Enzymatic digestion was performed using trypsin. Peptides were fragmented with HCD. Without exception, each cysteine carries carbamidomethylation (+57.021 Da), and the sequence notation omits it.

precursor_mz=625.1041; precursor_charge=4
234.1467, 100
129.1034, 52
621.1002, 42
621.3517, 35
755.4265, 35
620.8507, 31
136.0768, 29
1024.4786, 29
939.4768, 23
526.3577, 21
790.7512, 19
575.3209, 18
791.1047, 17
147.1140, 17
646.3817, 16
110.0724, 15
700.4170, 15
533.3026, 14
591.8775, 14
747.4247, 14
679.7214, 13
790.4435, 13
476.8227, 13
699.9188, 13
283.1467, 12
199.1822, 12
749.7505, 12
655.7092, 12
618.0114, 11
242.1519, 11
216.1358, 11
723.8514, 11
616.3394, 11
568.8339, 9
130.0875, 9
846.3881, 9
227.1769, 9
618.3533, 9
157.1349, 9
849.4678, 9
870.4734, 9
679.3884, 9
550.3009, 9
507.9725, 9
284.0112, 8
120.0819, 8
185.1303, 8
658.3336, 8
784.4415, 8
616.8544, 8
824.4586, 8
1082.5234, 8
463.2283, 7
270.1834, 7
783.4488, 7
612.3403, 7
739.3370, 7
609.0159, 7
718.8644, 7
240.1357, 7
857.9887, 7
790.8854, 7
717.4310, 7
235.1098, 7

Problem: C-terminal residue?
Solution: K, that is, lysine.

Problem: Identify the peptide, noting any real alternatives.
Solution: KEAKRLLLVMTDQTSHLALDSK [secure]

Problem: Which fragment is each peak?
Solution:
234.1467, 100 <y2>
129.1034, 52 <y1-H2O>
621.1002, 42 <parent-NH3⁴⁺ M+1>
621.3517, 35 <parent-NH3⁴⁺ M+2>
755.4265, 35 <b20³⁺>
620.8507, 31 <parent-NH3⁴⁺>
136.0768, 29 <?>
1024.4786, 29 <?>
939.4768, 23 <?>
526.3577, 21 <b9²⁺>
790.7512, 19 <?>
575.3209, 18 <?>
791.1047, 17 <?>
147.1140, 17 <y1>
646.3817, 16 <y6>
110.0724, 15 <immonium H>
700.4170, 15 <b12²⁺ M+1>
533.3026, 14 <y5>
591.8775, 14 <b10²⁺>
747.4247, 14 <y20³⁺>
679.7214, 13 <b18³⁺ M+1>
790.4435, 13 <y21³⁺>
476.8227, 13 <b8²⁺>
699.9188, 13 <b12²⁺>
283.1467, 12 <?>
199.1822, 12 <LL-CO internal>
749.7505, 12 <?>
655.7092, 12 <b17³⁺>
618.0114, 11 <b16³⁺>
242.1519, 11 <?>
216.1358, 11 <y2-H2O>
723.8514, 11 <y13²⁺>
616.3394, 11 <?>
568.8339, 9 <?>
130.0875, 9 <y1-NH3>
846.3881, 9 <?>
227.1769, 9 <LL internal>
618.3533, 9 <?>
157.1349, 9 <LA-CO internal>
849.4678, 9 <b15-NH3²⁺>
870.4734, 9 <y8>
679.3884, 9 <b18³⁺>
550.3009, 9 <y10²⁺>
507.9725, 9 <?>
284.0112, 8 <?>
120.0819, 8 <?>
185.1303, 8 <LA internal>
658.3336, 8 <y12²⁺>
784.4415, 8 <b21³⁺>
616.8544, 8 <?>
824.4586, 8 <?>
1082.5234, 8 <?>
463.2283, 7 <?>
270.1834, 7 <?>
783.4488, 7 <y7>
612.3403, 7 <?>
739.3370, 7 <?>
609.0159, 7 <?>
718.8644, 7 <?>
240.1357, 7 <b2-H2O>
857.9887, 7 <b15²⁺>
790.8854, 7 <?>
717.4310, 7 <?>
235.1098, 7 <?>

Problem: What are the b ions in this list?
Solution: b8, b9, b10, b12, b15, b16, b17, b18, b20 and b21.

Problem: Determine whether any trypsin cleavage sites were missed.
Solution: The chain stayed uncut after K1, K4 and R5, which makes 3.